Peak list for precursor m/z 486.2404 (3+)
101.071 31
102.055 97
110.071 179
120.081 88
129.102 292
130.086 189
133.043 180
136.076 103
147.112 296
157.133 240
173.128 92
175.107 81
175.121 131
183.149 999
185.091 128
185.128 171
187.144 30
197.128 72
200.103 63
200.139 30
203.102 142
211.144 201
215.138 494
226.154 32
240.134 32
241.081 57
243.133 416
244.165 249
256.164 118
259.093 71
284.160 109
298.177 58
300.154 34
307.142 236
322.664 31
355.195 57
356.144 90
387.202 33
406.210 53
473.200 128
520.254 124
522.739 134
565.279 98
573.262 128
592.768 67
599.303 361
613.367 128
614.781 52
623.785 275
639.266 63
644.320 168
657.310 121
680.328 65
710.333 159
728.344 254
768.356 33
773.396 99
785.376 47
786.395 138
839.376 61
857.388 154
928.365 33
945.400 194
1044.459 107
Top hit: PITTVC[Carbamidomethyl]QHNVC[Carbamidomethyl]K
Confidence: almost certain, 99%
Close rivals: nothing close
Modifications: carbamidomethylation on C6 and carbamidomethylation on C11; Formula: C60H101N19O19S2; Calculated monoisotopic mass: 1455.6963 Da; Intensity explained: 44%; Bonds covered: 11 of 11; Protein match: E3 ubiquitin-protein ligase UHRF1 (UHRF1, Q96T88); Location: 734-745
Marked peaks:
- 183.149: a2
- 147.112: y1
- 129.102: y1-18
- 623.785: y10^2
- 307.142: y2
- 211.144: b2
- 945.400: y7
- 130.086: y1-17
- 133.043: Imm-C(cam)
- 110.071: Imm-H
- 522.739: y8^2
- 473.200: y7^2
- 573.262: y9^2
- 520.254: y4
- 657.310: y5
- 1044.459: y8
- 680.328: y11^2
- 406.210: y3
- 614.781: y10-18^2
- 785.376: y6
- 928.365: y7-17
- 101.071: Imm-Q

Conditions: Species: Homo sapiens. Digestion: trypsin. Fragmentation | HCD.